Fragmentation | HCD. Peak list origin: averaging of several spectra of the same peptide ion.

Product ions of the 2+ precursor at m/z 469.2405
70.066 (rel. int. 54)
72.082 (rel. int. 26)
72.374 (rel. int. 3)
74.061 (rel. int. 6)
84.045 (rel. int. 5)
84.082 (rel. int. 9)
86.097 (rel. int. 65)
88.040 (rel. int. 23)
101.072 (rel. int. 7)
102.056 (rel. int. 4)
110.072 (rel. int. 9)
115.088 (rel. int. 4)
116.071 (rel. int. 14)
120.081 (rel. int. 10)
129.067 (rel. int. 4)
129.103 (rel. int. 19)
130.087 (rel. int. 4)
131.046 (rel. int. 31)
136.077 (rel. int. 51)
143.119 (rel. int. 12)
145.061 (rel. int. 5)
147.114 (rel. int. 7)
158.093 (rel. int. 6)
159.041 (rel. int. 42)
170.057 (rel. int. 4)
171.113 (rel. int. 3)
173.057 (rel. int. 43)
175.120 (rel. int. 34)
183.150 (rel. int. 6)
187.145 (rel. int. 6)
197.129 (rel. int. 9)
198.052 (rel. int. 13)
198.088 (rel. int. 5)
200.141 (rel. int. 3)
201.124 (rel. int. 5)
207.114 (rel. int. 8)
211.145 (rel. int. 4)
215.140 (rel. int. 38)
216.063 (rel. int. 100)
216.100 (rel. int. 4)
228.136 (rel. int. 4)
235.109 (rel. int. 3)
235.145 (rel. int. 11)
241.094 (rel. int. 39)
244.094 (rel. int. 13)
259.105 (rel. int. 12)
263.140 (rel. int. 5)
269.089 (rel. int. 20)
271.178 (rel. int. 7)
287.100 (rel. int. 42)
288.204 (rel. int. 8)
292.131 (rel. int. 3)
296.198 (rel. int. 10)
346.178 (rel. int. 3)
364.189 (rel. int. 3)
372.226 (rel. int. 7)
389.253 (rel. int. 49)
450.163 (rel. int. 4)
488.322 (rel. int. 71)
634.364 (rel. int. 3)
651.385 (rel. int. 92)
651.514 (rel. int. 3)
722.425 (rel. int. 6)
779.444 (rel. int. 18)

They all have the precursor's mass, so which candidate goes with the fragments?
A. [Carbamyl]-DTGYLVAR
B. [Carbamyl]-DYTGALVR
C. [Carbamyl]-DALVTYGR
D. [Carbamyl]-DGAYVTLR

Answer: D
How many b and y ions does each candidate match? 3 for A, 3 for B, 3 for C and 11 for D.

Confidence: firm, 99%
Marked peaks:
ion	m/z
b2	216.063
y5	651.385
y4	488.322
imm(L/I)	86.097
imm(Y)	136.077
y3	389.253
b3	287.100
b1	159.041
int(TL)	215.140
y1	175.120
a1	131.046
imm(V)	72.082
imm(D)	88.040
b3-H2O	269.089
y7	779.444
b2-H2O	198.052
a3	259.105
int(YV-CO)	235.145
int(TL-H2O)	197.129
y2	288.204
int(AY-CO)	207.114
int(GA-CO)	101.072
y2-NH3	271.178
y3-NH3	372.226
y6	722.425
y1-NH3	158.093
int(TL-CO)	187.145
imm(T)	74.061
int(YV)	263.140
int(VT)	201.124
int(GA)	129.067
b4	450.163
y5-NH3	634.364
int(GAY)	292.131
int(YVT)	364.189
int(AY)	235.109
int(YVT-H2O)	346.178